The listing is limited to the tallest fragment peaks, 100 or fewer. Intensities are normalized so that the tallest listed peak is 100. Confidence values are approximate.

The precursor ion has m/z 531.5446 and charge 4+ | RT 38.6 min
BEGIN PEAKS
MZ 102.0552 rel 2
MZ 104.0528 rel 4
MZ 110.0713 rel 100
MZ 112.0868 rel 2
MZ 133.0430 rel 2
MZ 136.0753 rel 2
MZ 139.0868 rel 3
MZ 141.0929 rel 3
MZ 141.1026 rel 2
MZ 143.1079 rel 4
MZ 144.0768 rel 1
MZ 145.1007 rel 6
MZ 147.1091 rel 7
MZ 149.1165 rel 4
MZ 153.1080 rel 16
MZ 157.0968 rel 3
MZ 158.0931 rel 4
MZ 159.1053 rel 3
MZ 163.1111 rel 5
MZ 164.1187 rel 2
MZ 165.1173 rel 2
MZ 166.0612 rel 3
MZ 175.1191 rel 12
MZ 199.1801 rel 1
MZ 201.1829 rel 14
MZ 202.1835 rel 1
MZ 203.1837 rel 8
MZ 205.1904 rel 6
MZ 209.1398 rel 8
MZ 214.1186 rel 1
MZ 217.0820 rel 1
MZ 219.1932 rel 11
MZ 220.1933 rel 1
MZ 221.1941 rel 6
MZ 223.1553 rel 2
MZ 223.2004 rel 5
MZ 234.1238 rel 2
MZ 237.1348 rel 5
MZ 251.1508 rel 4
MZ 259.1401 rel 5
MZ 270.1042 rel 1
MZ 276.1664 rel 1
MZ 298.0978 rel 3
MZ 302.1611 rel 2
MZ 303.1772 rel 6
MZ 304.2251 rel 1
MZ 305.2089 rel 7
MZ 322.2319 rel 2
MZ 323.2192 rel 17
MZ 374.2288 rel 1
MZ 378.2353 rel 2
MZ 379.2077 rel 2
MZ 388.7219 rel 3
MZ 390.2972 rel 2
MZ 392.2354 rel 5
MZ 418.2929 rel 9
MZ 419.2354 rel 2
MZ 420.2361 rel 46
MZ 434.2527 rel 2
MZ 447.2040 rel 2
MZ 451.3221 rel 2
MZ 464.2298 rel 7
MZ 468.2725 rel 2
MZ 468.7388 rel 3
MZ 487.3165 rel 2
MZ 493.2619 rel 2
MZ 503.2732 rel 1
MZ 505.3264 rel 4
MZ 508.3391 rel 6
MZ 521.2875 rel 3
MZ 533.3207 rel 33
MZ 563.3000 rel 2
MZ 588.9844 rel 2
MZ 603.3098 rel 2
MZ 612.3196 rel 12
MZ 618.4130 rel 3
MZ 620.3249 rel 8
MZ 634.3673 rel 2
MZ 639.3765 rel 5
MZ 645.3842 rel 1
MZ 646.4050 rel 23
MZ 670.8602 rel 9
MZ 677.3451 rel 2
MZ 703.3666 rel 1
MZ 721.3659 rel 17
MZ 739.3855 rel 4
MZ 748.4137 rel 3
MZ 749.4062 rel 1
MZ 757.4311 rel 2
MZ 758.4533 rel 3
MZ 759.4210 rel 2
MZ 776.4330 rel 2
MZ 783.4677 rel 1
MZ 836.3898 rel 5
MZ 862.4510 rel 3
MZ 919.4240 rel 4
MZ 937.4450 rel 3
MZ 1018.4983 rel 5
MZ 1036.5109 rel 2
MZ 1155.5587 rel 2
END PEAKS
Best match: (itraq8)-ISENNVIIC(cam)HMGK(itraq8)
Match confidence: firm
Modified residues: an iTRAQ 8-plex tag on the N-terminus, carbamidomethylation on C9 and an iTRAQ 8-plex tag on K13 | Molecular formula: C77[13C]14H155N25[15N]2O26S2 | Calculated monoisotopic mass: 2122.1488 Da | Intensity explained: 28% | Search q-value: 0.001 | Species: Capra hircus | Order taken from the database: V6-I8
Assigned peaks: imm. E (102.0552), imm. M (104.0528), imm. H (110.0713), imm. C(cam) (133.0430), tag ion (305.2089), y4^2 (388.7219), a1 (390.2972), b1 (418.2929), y1 (451.3221), y5^2 (468.7388), b2-H2O (487.3165), b2 (505.3264), y2 (508.3391), b3 (634.3673), y3 (639.3765), b4 (748.4137), y4-NH3 (759.4210), y4 (776.4330), b5 (862.4510)

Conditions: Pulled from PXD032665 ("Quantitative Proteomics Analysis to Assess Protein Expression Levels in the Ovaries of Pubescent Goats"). The sample was sourced from Capra hircus. Sample conditions: strain: Anhui white goat; material: ovary; itraq mix: prepubertal and pubertal ovaries. Proteolysis was carried out with trypsin. The spectra were recorded on Q Exactive HF.